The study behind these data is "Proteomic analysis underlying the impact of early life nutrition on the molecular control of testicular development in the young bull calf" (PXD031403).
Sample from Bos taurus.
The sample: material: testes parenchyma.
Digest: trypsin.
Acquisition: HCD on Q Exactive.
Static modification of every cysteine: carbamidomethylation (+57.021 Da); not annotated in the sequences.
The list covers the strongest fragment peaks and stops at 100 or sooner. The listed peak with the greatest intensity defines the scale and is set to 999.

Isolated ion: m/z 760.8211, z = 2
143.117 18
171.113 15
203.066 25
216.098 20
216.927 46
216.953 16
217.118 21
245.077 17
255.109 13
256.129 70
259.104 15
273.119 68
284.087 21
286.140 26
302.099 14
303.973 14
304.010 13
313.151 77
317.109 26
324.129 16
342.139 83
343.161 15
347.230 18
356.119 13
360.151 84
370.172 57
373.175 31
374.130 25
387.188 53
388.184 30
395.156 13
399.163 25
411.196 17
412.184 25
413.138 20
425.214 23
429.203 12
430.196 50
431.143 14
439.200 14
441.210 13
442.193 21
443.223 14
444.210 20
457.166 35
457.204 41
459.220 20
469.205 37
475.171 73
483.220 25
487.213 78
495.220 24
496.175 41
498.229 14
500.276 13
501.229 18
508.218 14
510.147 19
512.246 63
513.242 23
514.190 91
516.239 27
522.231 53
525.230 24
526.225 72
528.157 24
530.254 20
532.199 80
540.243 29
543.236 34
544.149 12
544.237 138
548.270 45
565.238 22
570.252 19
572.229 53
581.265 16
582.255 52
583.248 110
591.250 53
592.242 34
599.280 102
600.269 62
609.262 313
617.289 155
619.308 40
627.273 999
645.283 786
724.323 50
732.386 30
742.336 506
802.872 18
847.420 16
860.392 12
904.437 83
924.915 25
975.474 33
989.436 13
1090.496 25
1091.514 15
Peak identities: 548.270 (y5) | 619.308 (y6) | 732.386 (y7) | 847.420 (y8) | 904.437 (y9) | 975.474 (y10) | 1090.496 (y11) | 302.099 (b3) | 431.143 (b4) | 387.188 (y3-NH3) | 530.254 (y5-H2O) | 444.210 (y9-NH3 2+) | 284.087 (b3-H2O) | 413.138 (b4-H2O) | 528.157 (b5-H2O)
Candidate: EGDEDAGDLAGSQEK - 90%
Modifications: none
Error: +0.1 ppm
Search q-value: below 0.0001
Protein: SH3 domain binding glutamate rich protein (SH3BGR, A0AAA9TVI1)
Protein's organism: Bos taurus
Order not fixed by the main ion series: E1-D3, G11-K15